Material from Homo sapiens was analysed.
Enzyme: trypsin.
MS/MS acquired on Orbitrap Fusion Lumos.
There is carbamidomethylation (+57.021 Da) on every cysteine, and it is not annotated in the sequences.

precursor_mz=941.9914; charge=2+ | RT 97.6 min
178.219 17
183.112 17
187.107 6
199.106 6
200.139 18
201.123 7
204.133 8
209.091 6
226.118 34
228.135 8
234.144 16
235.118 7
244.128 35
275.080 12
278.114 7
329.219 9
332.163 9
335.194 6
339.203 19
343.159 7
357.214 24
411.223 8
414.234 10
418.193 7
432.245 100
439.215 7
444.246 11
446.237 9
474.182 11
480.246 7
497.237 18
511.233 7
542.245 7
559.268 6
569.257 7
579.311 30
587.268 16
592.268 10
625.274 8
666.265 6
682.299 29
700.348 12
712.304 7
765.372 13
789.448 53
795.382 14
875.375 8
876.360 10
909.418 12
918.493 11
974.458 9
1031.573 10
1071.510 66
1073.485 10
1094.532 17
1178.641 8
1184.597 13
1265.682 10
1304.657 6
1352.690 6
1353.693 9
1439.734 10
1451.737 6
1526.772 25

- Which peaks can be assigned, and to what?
  - int(IS-18), 183.112
- int(PT), 199.106
- int(IS), 201.123
- b2-18, 226.118
- y2, 234.144
- b2, 244.128
- a3, 329.219
- y3, 335.194
- b3-18, 339.203
- b3, 357.214
- y4-18, 414.234
- b8-17^2, 418.193
- y4, 432.245
- b4, 444.246
- y5, 579.311
- y7, 789.448
- y8, 918.493
- y9, 1031.573
- b10, 1094.532
- y10, 1178.641
- y11, 1265.682
- b12, 1304.657
- y12, 1352.690
- y12 iso1, 1353.693
- y13, 1439.734
- b13, 1451.737
- y14, 1526.772

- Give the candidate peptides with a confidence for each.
  DKISSSSFIEPIFPTSK (very high)

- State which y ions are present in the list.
  y2, y3, y4, y5, y7, y8, y9, y10, y11, y12, y13 and y14.

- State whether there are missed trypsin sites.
  The peptide has 1, after K2.

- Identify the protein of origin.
  Protein O-mannosyl-transferase TMTC3 (TMTC3, Q6ZXV5), residues 817 to 833.